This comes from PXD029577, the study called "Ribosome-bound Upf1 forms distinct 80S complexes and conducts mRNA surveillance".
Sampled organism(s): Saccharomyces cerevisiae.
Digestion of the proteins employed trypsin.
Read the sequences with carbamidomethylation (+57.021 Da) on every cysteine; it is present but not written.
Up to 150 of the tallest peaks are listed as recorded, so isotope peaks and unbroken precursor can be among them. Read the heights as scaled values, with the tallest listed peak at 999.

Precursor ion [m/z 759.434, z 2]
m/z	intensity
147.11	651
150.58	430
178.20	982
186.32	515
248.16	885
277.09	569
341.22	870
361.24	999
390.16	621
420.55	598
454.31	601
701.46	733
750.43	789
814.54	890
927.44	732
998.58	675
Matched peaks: 361.24 = y3; 814.54 = y7; 248.16 = y2; 341.22 = int(LIN); 750.43 = p-H2O²⁺; 701.46 = y6; 147.11 = y1; 277.09 = int(M[Oxidation]E)
Best match: QSVM[Oxidation]ELINLIITK (90%)
Modifications: oxidation on M4
Elemental formula: C67H120N16O21S
Intensity explained: 55%
Bonds covered: 5 of 12
Taxon: Saccharomyces cerevisiae
Neutral mass: 1516.853 Da
Order not fixed by the main ion series: Q1-L6, N8-I10